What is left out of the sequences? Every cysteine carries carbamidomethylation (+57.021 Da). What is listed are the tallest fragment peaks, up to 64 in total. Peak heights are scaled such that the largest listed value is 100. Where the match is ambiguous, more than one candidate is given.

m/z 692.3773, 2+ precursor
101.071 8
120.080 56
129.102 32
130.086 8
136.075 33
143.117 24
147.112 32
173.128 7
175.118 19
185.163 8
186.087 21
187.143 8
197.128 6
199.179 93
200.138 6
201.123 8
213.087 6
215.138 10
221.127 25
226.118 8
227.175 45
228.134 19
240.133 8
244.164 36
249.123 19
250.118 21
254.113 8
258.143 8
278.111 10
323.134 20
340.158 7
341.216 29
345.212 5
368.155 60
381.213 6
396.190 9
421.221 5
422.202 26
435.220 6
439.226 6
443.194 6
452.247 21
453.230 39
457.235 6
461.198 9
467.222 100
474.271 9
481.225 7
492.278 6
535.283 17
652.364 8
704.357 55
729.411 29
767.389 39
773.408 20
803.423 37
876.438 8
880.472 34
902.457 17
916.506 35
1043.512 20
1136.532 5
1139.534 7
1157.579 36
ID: LLNYIN(deam)SIASFK
Reliability: 0.99
PTMs: deamidation on N6; Bond coverage: 8 of 11; Protein match: ATP synthase subunit alpha, mitochondrial (atp1, Q9XPJ9); Protein positions: 480-491; Protein's organism: Dictyostelium discoideum; Measured neutral mass: 1382.740 Da; Residues whose order the peaks leave open: S7-I8, S10-F11
Peaks accounted for: 147.11 (y1+), 381.21 (y3+), 452.25 (y4+), 652.36 (y6+), 767.39 (y7+), 880.47 (y8+), 1157.58 (y10+), 227.18 (b2+), 341.22 (b3+), 129.10 (y1-H2O+), 130.09 (y1-NH3+), 435.22 (y4-NH3+), 199.18 (a2+), 120.08 (imm(F)), 136.08 (imm(Y))

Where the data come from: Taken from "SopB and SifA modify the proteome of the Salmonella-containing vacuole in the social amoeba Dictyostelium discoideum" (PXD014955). Species in the dataset: Dictyostelium discoideum and Salmonella enterica subsp. enterica serovar Typhimurium str. 14028S. Sample conditions: fraction: gel slice 3. Enzyme: trypsin. The mass spectrometer used was Q Exactive, with HCD as the fragmentation method.